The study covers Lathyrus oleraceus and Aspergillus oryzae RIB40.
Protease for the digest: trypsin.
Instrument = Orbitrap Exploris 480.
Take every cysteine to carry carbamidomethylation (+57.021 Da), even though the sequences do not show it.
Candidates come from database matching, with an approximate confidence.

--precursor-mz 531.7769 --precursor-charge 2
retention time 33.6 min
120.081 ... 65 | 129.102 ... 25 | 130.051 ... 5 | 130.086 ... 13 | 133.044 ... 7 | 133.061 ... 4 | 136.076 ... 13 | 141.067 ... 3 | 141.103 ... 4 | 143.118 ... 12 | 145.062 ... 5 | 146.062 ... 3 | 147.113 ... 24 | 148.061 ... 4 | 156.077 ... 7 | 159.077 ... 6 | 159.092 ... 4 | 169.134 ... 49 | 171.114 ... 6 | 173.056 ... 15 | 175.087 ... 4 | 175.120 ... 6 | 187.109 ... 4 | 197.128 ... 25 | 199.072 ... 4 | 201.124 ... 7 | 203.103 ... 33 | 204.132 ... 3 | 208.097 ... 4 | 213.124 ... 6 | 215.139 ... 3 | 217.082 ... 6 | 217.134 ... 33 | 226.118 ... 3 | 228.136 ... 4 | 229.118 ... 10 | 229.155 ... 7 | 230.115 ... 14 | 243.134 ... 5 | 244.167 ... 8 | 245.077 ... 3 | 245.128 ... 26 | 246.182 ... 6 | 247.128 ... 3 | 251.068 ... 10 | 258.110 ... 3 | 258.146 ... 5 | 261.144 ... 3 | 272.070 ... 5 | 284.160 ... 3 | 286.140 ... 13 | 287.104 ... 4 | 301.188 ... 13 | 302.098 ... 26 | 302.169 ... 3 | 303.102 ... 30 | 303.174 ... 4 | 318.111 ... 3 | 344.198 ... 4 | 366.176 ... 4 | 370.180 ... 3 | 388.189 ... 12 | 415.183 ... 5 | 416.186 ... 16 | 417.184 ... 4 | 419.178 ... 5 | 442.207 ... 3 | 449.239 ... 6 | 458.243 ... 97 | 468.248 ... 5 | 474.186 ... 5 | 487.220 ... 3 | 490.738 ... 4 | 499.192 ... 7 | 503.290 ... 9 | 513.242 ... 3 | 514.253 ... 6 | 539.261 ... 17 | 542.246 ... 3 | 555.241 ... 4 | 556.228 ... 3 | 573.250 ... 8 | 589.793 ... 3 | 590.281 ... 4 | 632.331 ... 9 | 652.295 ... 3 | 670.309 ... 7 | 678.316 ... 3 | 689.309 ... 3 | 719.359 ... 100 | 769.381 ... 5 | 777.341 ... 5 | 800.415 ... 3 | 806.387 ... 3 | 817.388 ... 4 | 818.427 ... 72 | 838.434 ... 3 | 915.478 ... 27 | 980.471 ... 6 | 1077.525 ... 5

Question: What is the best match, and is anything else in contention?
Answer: FPVSEEQVK (0.99)

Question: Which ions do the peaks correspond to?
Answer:
120.081,imm. F
129.102,y1-H2O
130.086,y1-NH3
147.113,y1
169.134,int(PV-CO)
187.109,int(VS)
197.128,int(PV)
199.072,int(SE-H2O)
217.082,int(SE)
217.134,a2
228.136,int(QV)
229.155,y2-NH3
230.115,int(EQ-CO)
245.128,b2
246.182,y2
258.110,int(EQ)
284.160,int(PVS)
344.198,b3
449.239,y8-H2O^2
458.243,y8^2
474.186,int(SEEQ)
503.290,y4
542.246,int(PVSEE)
632.331,y5
670.309,int(PVSEEQ)
689.309,b6
719.359,y6
800.415,y7-H2O
817.388,b7
818.427,y7
915.478,y8

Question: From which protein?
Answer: DNA, SC020 (AO090020000381, Q2U4D9, Aspergillus oryzae), residues 375 to 383.

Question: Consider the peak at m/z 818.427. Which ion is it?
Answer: mz=818.427; ion=y7; description=the last 7 residues (VSEEQVK), charge 1+

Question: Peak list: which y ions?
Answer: y1, y2, y4, y5, y6, y7 and y8.